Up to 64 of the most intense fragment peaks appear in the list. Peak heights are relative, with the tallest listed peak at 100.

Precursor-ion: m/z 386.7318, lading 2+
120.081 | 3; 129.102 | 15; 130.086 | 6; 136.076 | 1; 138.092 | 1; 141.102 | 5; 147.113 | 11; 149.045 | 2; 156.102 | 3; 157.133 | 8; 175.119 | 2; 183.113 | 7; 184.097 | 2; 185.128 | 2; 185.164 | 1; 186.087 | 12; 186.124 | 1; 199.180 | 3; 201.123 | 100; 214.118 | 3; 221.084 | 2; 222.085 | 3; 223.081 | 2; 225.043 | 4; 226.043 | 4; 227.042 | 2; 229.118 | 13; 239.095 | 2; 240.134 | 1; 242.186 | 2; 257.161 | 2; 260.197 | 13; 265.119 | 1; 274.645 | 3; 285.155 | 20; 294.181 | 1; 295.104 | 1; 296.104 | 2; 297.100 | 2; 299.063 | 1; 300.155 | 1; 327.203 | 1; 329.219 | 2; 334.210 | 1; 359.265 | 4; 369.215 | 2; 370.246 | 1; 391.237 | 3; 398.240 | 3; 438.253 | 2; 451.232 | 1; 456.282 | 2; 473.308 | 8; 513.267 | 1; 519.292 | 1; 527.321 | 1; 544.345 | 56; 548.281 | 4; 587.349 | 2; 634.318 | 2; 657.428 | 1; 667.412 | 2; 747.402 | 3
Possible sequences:
#1 DLANVLK - firm
Elemental formula: C34H61N9O11; Calculated mass: 771.4491 Da; Error: -0.0 ppm; Intensity explained: 77%; Bonds covered: 6 of 6; Neutral mass: 771.449 Da
Ions assigned:
120.081 | 3 none; 129.102 | 15 y1-H2O; 130.086 | 6 y1-NH3; 136.076 | 1 none; 138.092 | 1 none; 141.102 | 5 none; 147.113 | 11 y1; 149.045 | 2 none; 156.102 | 3 none; 157.133 | 8 int LA-CO; 175.119 | 2 none; 183.113 | 7 none; 184.097 | 2 none; 185.128 | 2 int LA; 185.164 | 1 none; 186.087 | 12 int AN; 186.124 | 1 int NV-CO; 199.180 | 3 none; 201.123 | 100 a2; 214.118 | 3 int NV; 221.084 | 2 none; 222.085 | 3 none; 223.081 | 2 none; 225.043 | 4 none; 226.043 | 4 none; 227.042 | 2 none; 229.118 | 13 b2; 239.095 | 2 none; 240.134 | 1 none; 242.186 | 2 y2-H2O; 257.161 | 2 none; 260.197 | 13 y2; 265.119 | 1 none; 274.645 | 3 none; 285.155 | 20 int ANV; 294.181 | 1 none; 295.104 | 1 none; 296.104 | 2 none; 297.100 | 2 none; 299.063 | 1 none; 300.155 | 1 b3; 327.203 | 1 int NVL; 329.219 | 2 y6²⁺; 334.210 | 1 none; 359.265 | 4 y3; 369.215 | 2 none; 370.246 | 1 none; 391.237 | 3 none; 398.240 | 3 int LANV; 438.253 | 2 none; 451.232 | 1 none; 456.282 | 2 y4-NH3; 473.308 | 8 y4; 513.267 | 1 b5; 519.292 | 1 none; 527.321 | 1 y5-NH3; 544.345 | 56 y5; 548.281 | 4 none; 587.349 | 2 none; 634.318 | 2 none; 657.428 | 1 y6; 667.412 | 2 none; 747.402 | 3 none

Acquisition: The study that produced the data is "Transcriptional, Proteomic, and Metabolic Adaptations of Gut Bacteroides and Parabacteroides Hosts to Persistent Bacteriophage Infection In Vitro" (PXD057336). Peptides were generated by digestion with trypsin. Note that the data were acquired on Orbitrap Exploris 480 with HCD fragmentation.